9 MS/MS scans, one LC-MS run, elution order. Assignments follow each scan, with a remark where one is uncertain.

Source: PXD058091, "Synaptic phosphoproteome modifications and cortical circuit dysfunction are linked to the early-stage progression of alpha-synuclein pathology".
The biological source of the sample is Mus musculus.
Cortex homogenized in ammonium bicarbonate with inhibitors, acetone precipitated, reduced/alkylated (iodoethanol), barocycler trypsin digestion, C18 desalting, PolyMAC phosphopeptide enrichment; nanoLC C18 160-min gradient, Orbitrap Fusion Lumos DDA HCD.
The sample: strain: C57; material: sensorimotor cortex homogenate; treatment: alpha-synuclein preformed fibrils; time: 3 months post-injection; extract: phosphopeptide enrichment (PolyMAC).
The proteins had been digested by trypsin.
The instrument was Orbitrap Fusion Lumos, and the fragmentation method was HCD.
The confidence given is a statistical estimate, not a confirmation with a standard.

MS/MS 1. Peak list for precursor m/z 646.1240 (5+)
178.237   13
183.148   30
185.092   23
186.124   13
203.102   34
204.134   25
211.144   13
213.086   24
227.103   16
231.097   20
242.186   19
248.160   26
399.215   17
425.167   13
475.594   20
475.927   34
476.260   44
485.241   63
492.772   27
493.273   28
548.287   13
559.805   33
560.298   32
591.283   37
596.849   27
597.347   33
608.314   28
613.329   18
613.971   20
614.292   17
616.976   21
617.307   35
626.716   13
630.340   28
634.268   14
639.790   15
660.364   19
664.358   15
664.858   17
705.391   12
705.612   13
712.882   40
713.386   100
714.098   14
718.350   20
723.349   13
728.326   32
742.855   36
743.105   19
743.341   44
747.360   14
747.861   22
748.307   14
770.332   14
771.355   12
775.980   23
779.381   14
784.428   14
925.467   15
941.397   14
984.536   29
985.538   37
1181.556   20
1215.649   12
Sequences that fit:
1) LKQSQAQS[Phospho]KPTTPEKAELPN[Deamidated]GDHAQSGLGK - 0.30
Peak labels:
mz,ion
186.124,y(2)-H2O+
204.134,y(2)+
242.186,b(2)+
399.215,y(8)++
485.241,y(10)++
591.283,y(12)++
616.976,y(18)+++
617.307,y(18)+++ M+1
660.364,y(7)+
747.861,y(15)++
784.428,b(7)+
1181.556,y(12)+

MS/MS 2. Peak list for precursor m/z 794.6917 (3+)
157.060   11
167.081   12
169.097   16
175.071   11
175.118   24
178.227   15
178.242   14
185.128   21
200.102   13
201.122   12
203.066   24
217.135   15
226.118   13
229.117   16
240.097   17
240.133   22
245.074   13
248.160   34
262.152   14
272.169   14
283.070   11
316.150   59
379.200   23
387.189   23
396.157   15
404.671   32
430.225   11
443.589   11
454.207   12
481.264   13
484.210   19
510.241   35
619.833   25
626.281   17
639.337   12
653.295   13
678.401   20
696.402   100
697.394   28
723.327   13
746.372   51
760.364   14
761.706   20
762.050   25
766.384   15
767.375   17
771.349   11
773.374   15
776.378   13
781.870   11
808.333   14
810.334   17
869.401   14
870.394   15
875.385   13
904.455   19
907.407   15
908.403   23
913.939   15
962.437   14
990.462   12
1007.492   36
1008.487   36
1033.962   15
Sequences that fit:
1) SDIAAAQQSGM[Oxidation]SLSNS[Phospho]KVMMTK as its M+1 isotope - 0.65
2) SDIAAAQQSGM[Oxidation]SLS[Phospho]NSKVMMTK as its M+1 isotope - 0.10
The peaks do not settle the modification site.
Peak labels for the leading candidate:
mz,ion
175.071,a(2)+
203.066,b(2)+
248.160,y(2)+
316.150,b(3)+
379.200,y(3)+
387.189,b(4)+
510.241,y(4)+
653.295,y(11)++
1007.492,y(9)-H3PO4+
1008.487,y(9)-H3PO4+ M+1

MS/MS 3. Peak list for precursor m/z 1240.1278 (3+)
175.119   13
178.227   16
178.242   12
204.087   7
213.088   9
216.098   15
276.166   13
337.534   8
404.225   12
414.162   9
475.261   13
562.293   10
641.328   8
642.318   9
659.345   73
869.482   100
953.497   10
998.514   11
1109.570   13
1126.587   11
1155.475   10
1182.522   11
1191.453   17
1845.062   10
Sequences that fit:
1) SQS[Phospho]ELDDQHDYDS[Phospho]VAS[Phospho]DEDTDQEPLPSAGATR - 0.20
2) SQSELDDQHDY[Phospho]DS[Phospho]VAS[Phospho]DEDTDQEPLPSAGATR - 0.10
3) SQS[Phospho]ELDDQHDY[Phospho]DSVAS[Phospho]DEDTDQEPLPSAGATR - 0.10
4) SQS[Phospho]ELDDQHDY[Phospho]DS[Phospho]VASDEDTDQEPLPSAGATR - 0.10
The peaks do not settle the modification site.
Peak labels for the leading candidate:
mz,ion
175.119,y(1)+
216.098,b(2)+
276.166,y(2)+
404.225,y(4)+
414.162,b(4)-H3PO4+
475.261,y(5)+
562.293,y(6)+
642.318,y(7)-NH3+
659.345,y(7)+
869.482,y(9)+
1126.587,y(11)+

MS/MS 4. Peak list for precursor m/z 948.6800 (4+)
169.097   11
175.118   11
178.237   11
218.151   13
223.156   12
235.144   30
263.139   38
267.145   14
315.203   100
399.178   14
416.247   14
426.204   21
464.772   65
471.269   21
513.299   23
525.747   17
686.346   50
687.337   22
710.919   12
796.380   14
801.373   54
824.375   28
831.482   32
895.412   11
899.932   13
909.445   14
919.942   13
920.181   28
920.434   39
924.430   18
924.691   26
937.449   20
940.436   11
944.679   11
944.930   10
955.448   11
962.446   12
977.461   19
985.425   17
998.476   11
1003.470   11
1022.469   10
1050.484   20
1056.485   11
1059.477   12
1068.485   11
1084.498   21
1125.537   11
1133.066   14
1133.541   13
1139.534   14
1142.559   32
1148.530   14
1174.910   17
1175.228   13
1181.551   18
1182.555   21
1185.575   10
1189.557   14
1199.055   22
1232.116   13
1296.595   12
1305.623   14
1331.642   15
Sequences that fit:
1) VYYFNHITNASQWERPSGGS[Phospho]TVGGSSKN[Deamidated]GQGEPAK - 0.90
Formula: C161H240N47O58P
Theoretical neutral mass: 3790.7013 Da
Bonds covered: 10 of 34
Protein match: Peptidyl-prolyl cis-trans isomerase NIMA-interacting 1 (Pin1, Q9QUR7)
Protein positions: 22-56
Protein's organism: Mus musculus
Peak labels:
mz,ion
218.151,y(2)+
235.144,a(2)+
263.139,b(2)+
315.203,y(3)+
399.178,int FNH
426.204,b(3)+
686.346,y(7)+
796.380,a(6)+
801.373,y(8)+
824.375,b(6)+
920.434,b(7)-NH3+
937.449,b(7)+
955.448,b(15)++
998.476,y(10)-H2O+
1084.498,y(22)++
1142.559,y(12)-H2O+
1189.557,b(21)-H3PO4++

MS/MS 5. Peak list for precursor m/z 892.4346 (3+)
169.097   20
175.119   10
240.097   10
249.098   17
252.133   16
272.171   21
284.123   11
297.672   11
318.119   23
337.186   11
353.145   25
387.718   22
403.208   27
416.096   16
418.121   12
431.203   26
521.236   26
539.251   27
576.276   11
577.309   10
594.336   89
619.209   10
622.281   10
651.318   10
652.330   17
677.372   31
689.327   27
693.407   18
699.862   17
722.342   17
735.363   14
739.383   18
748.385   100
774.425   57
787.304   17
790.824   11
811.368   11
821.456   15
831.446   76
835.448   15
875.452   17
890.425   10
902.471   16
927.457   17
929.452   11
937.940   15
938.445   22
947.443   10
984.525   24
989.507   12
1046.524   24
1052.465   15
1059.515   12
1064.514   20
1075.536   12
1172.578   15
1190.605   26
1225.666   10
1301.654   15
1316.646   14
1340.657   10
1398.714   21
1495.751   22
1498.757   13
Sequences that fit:
1) AVAAAAAATAM[Oxidation]SAAGGGGASAARSIS[Phospho]RFR as its M+1 isotope - 0.10
2) AVAAAAAATAM[Oxidation]SAAGGGGASAARS[Phospho]ISRFR as its M+1 isotope - 0.10
3) AVAAAAAATAM[Oxidation]SAAGGGGAS[Phospho]AARSISRFR as its M+1 isotope - 0.05
The peaks do not settle the modification site.
Peak labels for the leading candidate:
mz,ion
175.119,y(1)+
651.318,y(11)++
1301.654,y(11)+
1316.646,b(17)+
1340.657,y(12)-H2O+

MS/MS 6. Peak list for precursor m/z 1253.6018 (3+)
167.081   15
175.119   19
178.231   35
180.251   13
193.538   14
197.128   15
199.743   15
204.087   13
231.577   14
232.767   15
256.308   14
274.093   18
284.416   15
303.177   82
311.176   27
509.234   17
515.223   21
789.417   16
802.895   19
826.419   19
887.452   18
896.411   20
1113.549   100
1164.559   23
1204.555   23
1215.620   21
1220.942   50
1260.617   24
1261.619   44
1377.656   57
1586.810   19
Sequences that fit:
1) DRSSS[Phospho]APNVHINTIEPVNIDEKFPEVELQDQR as its M+2 isotope - 0.25
2) DRSS[Phospho]SAPNVHINTIEPVNIDEKFPEVELQDQR as its M+2 isotope - 0.15
3) DRS[Phospho]SSAPNVHINTIEPVNIDEKFPEVELQDQR as its M+2 isotope - 0.15
The peaks do not settle the modification site.
Peak labels for the leading candidate:
mz,ion
175.119,y(1)+
303.177,y(2)+
515.223,b(5)-H3PO4+
887.452,y(7)+
896.411,b(9)-H3PO4+
1113.549,y(9)+
1260.617,y(10)+
1261.619,y(10)+ M+1

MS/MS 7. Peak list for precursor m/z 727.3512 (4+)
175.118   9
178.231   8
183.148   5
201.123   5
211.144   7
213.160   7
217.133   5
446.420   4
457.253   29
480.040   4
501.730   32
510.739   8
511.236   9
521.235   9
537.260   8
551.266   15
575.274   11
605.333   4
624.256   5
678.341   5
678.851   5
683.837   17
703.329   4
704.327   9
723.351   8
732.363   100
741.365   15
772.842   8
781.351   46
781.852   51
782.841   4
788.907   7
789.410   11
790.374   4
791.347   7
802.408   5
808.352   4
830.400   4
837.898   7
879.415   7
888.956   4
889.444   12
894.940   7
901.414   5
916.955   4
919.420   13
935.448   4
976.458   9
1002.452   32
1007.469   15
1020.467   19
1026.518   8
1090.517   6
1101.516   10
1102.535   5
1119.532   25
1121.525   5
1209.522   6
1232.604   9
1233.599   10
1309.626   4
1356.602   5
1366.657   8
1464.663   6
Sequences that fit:
1) PPPPGEESQTVILPPGWHSYLS[Phospho]PQGR - 0.95
Formula: C129H193N34O41P
Theoretical neutral mass: 2905.3800 Da
Bonds covered: 12 of 25
Protein match: Growth arrest-specific protein 7 (Gas7, Q60780)
Protein positions: 12-37
Protein's organism: Mus musculus
Cleavage: one end was not made by the enzyme
Peak labels:
mz,ion
175.118,y(1)+
183.148,int LP-CO
201.123,int TV
211.144,int LP
213.160,int VI
457.253,y(4)+
521.235,y(13)+++
575.274,b(6)+
624.256,y(5)+
683.837,y(12)-H3PO4++
704.327,b(7)+
732.363,y(13)-H3PO4++
772.842,y(13)-NH3++
781.351,y(13)++
781.852,y(13)++ M+1
788.907,y(14)-H3PO4++
789.410,y(14)-H3PO4++ M+1
791.347,b(8)+
802.408,y(7)-H3PO4+
837.898,y(14)++
889.444,y(8)-H3PO4+
901.414,b(9)-H2O+
919.420,b(9)+
935.448,y(16)-NH3++
1002.452,b(10)-H2O+
1020.467,b(10)+
1026.518,y(9)-H3PO4+
1101.516,b(11)-H2O+
1119.532,b(11)+
1232.604,b(12)+
1233.599,b(12)+ M+1
1366.657,b(25)++
1464.663,y(12)+

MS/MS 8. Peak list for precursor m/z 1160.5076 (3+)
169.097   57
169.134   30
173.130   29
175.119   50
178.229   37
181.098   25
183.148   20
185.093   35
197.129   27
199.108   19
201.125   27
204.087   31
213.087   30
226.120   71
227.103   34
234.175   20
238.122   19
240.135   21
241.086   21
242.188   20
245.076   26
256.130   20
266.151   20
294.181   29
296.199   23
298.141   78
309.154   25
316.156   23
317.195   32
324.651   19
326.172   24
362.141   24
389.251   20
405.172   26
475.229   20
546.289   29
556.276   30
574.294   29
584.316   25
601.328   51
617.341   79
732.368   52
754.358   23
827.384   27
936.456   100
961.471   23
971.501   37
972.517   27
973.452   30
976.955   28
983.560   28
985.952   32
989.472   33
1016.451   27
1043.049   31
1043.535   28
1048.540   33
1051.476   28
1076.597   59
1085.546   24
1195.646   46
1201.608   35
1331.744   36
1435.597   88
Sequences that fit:
1) VTEMLVNVLNIC[Carbamidomethyl]SDDELGS[Phospho]EEDGFDGATAAAR as its M+1 isotope - 0.80
2) VTEMLVN[Deamidated]VLNIC[Carbamidomethyl]SDDELGS[Phospho]EEDGFDGATAAAR - 0.05
The 1 Da shift has two readings: isotope or deamidation.
Protein match: Protein phosphatase 3 catalytic subunit alpha (Ppp3ca, P63328)
Protein positions: 361-392
Protein's organism: Mus musculus
Peak labels for the leading candidate:
mz,ion
173.130,a(2)+
175.119,y(1)+
201.125,b(2)+
317.195,y(3)+
362.141,int TEM
574.294,b(5)+
617.341,y(7)+
732.368,y(8)+
936.456,y(10)+
1051.476,y(11)+

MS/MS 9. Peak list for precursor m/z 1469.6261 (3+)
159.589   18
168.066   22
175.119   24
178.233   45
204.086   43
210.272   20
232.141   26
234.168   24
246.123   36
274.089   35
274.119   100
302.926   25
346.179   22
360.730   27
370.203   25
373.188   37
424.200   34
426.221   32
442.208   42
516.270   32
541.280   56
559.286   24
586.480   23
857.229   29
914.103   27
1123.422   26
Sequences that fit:
1) SWVSVVAFDPYTTSVEES[Phospho]DPMEFSGSDEDFQDLLHFGR as its M+1 isotope - 0.15
2) SWVSVVAFDPYTTSVEESDPMEFSGS[Phospho]DEDFQDLLHFGR as its M+1 isotope - 0.10
3) SWVSVVAFDPYTTS[Phospho]VEESDPMEFSGSDEDFQDLLHFGR as its M+1 isotope - 0.10
4) SWVSVVAFDPYTTSVEESDPMEFS[Phospho]GSDEDFQDLLHFGR as its M+1 isotope - 0.10
The peaks do not settle the modification site.
Peak labels for the leading candidate:
mz,ion
175.119,y(1)+
232.141,y(2)+
246.123,a(2)+
274.119,b(2)+
373.188,b(3)+
442.208,b(4)-H2O+
516.270,y(4)+
541.280,b(5)-H2O+
559.286,b(5)+